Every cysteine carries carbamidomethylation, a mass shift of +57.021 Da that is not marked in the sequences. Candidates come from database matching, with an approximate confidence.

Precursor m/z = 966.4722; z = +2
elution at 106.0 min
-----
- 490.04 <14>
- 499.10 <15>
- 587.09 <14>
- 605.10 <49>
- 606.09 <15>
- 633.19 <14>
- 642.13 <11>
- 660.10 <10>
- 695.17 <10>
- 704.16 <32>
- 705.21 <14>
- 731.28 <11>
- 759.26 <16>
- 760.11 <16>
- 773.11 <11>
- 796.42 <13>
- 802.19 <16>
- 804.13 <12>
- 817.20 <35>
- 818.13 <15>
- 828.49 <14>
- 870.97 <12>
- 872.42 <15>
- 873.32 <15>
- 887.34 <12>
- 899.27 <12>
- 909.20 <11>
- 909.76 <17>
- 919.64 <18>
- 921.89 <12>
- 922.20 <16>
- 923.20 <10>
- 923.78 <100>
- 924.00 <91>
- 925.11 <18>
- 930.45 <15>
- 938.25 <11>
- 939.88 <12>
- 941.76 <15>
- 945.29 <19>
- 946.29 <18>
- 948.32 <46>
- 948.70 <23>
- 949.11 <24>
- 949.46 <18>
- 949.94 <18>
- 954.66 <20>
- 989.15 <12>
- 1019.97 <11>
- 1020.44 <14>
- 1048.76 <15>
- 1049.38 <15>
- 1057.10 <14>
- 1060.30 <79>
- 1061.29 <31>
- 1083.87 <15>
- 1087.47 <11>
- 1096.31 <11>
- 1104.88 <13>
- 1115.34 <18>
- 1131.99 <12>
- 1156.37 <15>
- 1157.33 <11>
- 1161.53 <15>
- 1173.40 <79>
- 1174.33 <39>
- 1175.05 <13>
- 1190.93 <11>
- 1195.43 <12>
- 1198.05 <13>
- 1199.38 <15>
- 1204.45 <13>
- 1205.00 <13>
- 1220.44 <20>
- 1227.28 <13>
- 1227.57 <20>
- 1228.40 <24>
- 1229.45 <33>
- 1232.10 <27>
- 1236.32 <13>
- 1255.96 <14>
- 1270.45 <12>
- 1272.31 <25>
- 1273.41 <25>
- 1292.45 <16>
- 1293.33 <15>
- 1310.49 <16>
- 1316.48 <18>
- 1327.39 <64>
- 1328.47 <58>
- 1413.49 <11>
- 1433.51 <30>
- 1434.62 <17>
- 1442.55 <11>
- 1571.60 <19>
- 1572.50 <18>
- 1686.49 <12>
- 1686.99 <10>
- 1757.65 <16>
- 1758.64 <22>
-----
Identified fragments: y4 490.04, y5 605.10, y6 704.16, y7 817.20, y8 945.29, y9 1060.30, y10 1173.40, b7 660.10, b8 759.26, b11 1115.34, b12 1228.40, b13 1327.39, b14 1442.55, b15 1571.60, b17 1757.65, y10-NH3 1156.37, b7-H2O 642.13, b13-NH3 1310.49, a8 731.28, y5-H2O or y10++ 587.09, b9 or y16-H2O++ 872.42, y5 M+1 606.09, y6 M+1 705.21, y7 M+1 818.13, y9 M+1 1061.29, y10-NH3 M+1 1157.33, y10 M+1 1174.33, b13 M+1 1328.47, b15 M+1 1572.50
Match: AVTAMDAVLDQLVDEDAR (very strong, 99%)
Elemental formula: C80H134N22O31S
Theoretical neutral mass: 1930.9306 Da
Precursor mass error: -0.4 ppm
Backbone bonds with an ion: 10 of 17
Observed mass: 1930.930 Da

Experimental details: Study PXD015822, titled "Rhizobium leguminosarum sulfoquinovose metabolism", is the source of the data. Organism: Rhizobium cf. leguminosarum. Experimental condition: material: whole cell lysate; treatment: sulfoquinovose. The enzyme used for digestion was trypsin. Acquisition details: instrument LTQ Orbitrap Elite, fragmentation CID. Expect fragment mass errors of up to 0.5 m/z.